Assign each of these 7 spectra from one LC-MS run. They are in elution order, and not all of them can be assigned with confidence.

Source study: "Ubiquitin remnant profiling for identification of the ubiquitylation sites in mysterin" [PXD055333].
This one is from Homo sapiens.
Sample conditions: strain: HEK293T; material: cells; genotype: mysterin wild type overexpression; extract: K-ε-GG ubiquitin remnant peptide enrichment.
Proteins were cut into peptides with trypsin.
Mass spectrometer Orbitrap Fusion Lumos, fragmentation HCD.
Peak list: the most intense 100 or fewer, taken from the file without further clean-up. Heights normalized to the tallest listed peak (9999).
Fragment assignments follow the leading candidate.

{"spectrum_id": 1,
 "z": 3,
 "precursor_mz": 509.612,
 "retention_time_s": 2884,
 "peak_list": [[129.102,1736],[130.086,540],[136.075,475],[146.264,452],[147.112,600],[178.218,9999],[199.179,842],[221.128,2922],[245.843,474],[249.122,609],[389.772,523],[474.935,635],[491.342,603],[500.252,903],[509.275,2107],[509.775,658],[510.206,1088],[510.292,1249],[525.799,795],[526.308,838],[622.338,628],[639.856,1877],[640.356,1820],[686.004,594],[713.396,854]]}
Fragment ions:
221.13  a2
639.86  y9²⁺
640.36  y9²⁺ isotope
129.10  y1-H2O
525.80  y7²⁺
249.12  b2
147.11  y1
130.09  y1-NH3
136.08  immonium Y
First choice: TFVEKYEK[+114.0429]QIK
Confidence in the match: toss-up, 55%
Could also be: TFVEK[+114.0429]YEKQIK [long shot, 35%]
These differ only in where the modification sits.

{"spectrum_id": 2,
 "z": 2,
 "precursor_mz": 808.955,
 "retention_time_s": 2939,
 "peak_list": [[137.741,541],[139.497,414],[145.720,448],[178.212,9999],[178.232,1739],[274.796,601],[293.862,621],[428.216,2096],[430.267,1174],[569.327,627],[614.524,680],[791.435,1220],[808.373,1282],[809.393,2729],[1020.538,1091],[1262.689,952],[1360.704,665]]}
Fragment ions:
791.44  y7
430.27  y4
1020.54  y9
1262.69  y10
First choice: ILQK[+114.0429]TQPTYPSVK
Confidence in the match: very likely, 90%

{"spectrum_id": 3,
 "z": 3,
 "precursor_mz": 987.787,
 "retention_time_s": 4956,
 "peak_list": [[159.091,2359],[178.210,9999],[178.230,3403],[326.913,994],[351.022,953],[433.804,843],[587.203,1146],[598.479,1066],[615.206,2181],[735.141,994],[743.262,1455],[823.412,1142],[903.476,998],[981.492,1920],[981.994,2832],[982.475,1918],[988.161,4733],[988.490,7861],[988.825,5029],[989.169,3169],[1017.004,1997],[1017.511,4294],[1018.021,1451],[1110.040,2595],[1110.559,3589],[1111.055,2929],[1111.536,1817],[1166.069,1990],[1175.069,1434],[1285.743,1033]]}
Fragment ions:
1017.51  y18²⁺ isotope
981.99  y17²⁺ isotope
1110.04  y19²⁺
159.09  immonium W
615.21  b5
1017.00  y18²⁺
981.49  y17²⁺
743.26  b6
1018.02  y18²⁺ 2nd isotope
587.20  a5
823.41  y13²⁺
First choice: [-17.0265]-QSDDWQWASASAK[+114.0429]SEEEEKLAELAR
Confidence in the match: toss-up, 40%
Could also be: [-17.0265]-QSDDWQWASASAKSEEEEK[+114.0429]LAELAR [long shot, 20%]
These differ only in where the modification sits.

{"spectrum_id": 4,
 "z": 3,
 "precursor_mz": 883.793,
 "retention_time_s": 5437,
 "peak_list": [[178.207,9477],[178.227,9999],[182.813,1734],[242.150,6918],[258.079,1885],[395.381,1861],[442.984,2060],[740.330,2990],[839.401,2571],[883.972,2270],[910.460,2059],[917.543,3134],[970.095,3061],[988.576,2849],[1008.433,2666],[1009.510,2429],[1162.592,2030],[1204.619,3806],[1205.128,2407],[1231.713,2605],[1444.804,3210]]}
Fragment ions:
242.15  b2
1204.62  y21²⁺
1444.80  y12
917.54  y7
988.58  y8
1205.13  y21²⁺ isotope
First choice: LQSSDGEIFEVDVEIAK[+114.0429]QSVTIK
Confidence in the match: toss-up, 55%
Could also be: LQSSDGEIFEVDVEIAKQSVTIK[+114.0429] [long shot, 5%]
These differ only in where the modification sits.

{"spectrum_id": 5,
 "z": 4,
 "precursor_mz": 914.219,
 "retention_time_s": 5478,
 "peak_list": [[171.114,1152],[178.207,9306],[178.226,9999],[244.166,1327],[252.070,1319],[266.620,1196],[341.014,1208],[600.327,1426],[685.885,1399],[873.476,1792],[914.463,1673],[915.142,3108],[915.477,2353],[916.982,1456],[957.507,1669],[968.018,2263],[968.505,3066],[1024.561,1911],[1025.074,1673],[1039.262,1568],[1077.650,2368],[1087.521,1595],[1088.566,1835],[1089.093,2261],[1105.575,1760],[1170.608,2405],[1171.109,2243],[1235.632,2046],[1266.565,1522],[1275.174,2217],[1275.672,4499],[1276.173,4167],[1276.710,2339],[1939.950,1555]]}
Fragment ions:
1275.67  y22²⁺ isotope
1276.17  y22²⁺ 2nd isotope
1275.17  y22²⁺
1088.57  y19²⁺
873.48  y15²⁺
957.51  y9
1087.52  b11-H2O
916.98  y16²⁺
600.33  y10²⁺
244.17  y2
171.11  b2
First choice: GIIYGTDGQEAPIYELTSQFTGLK[+114.0429]C[+57.0215]PSLAGKPK
Confidence in the match: very likely, 85%
Could also be: GIIYGTDGQEAPIYELTSQFTGLKC[+57.0215]PSLAGK[+114.0429]PK [long shot, 5%]
These differ only in where the modification sits.

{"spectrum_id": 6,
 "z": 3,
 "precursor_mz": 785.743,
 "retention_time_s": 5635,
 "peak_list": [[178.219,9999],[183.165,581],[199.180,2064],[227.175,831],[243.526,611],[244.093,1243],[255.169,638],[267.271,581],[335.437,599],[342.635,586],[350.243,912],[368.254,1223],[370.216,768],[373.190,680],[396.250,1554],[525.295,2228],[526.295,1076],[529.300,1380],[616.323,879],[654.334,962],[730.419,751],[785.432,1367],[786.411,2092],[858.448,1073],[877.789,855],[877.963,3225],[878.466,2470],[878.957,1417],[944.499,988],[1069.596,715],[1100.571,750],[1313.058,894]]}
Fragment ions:
877.96  y15²⁺
878.47  y15²⁺ isotope
199.18  a2
529.30  y5
858.45  y8
616.32  y6
227.18  b2
First choice: LLDQMPSLEDLK[+114.0429]ELSPDLGK
Confidence in the match: very likely, 90%

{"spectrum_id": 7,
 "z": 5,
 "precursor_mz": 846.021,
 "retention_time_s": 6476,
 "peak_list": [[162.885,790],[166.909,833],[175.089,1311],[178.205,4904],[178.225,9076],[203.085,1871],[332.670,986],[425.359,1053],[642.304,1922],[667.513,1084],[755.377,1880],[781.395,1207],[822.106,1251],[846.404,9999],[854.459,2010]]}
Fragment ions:
854.46  y7
642.30  y5
755.38  y6
203.09  b2
175.09  a2
First choice: AMEVDERPTEQYSDIGGLDK[+114.0429]QIQELVEAIVLPM[+15.9949]NHK
Confidence in the match: toss-up, 60%